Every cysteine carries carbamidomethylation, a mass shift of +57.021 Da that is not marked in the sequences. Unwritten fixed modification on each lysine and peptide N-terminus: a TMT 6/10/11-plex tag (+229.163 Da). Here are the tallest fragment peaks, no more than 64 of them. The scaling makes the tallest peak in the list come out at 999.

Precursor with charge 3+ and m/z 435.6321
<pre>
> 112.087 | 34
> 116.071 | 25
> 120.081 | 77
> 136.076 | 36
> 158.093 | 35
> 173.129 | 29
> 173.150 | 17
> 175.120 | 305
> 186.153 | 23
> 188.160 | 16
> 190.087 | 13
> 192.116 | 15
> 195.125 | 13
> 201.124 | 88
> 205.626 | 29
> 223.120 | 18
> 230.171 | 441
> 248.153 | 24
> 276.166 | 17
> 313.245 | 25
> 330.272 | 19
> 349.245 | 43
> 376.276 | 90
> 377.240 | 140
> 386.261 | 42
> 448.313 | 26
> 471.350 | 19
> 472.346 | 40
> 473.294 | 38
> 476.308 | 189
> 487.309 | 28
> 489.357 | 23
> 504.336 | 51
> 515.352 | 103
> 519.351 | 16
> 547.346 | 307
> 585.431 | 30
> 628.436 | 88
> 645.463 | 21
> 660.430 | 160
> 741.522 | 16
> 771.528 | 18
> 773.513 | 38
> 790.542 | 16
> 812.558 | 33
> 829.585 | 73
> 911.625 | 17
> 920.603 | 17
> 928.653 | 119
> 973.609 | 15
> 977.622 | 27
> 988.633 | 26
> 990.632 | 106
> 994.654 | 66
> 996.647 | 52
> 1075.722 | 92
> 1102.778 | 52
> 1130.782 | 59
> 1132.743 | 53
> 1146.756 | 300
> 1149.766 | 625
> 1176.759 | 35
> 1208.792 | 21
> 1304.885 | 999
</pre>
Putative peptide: FVALLKR
How sure: 0.99
Next best: -
Molecular formula: C57[13C]8H111N13[15N]2O12
Calculated mass: 1303.8746 Da
Intensity explained: 60%
Bond coverage: 6 of 6
Protein: Phosphofurin acidic cluster sorting protein 1 (PACS1, Q6VY07)
Measured neutral mass: 1303.874 Da
Assigned peaks: 112.09 immonium R-17, 120.08 immonium F, 158.09 y1-17, 175.12 y1, 230.17 tag ion, 349.25 a1, 377.24 b1, 448.31 a2, 476.31 b2, 515.35 y2-17, 519.35 a3, 547.35 b3, 628.44 y3-17, 645.46 y3, 660.43 b4, 741.52 y4-17, 773.51 b5, 812.56 y5-17, 829.59 y5, 911.63 y6-17, 928.65 y6, 1102.78 a6, 1130.78 b6, 1304.89 prec

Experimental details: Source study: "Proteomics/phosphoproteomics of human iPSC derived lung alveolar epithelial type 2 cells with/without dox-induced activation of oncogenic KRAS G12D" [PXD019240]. The sample was prepared from Homo sapiens. Sample details: strain: iPSC line with NKX2-1 GFP and SFTPC tdTomato reporters; material: iPSC-derived alveolar epithelial type 2 cells; genotype: doxycycline-inducible KRAS G12D in AAVS1; extract: whole proteome; tmt mix: doxycycline vs vehicle. Proteolytic enzyme: trypsin. Analysis was carried out on Q Exactive HF-X. Multiply charged fragments may be listed at their singly charged m/z, since the data were charge-deconvoluted.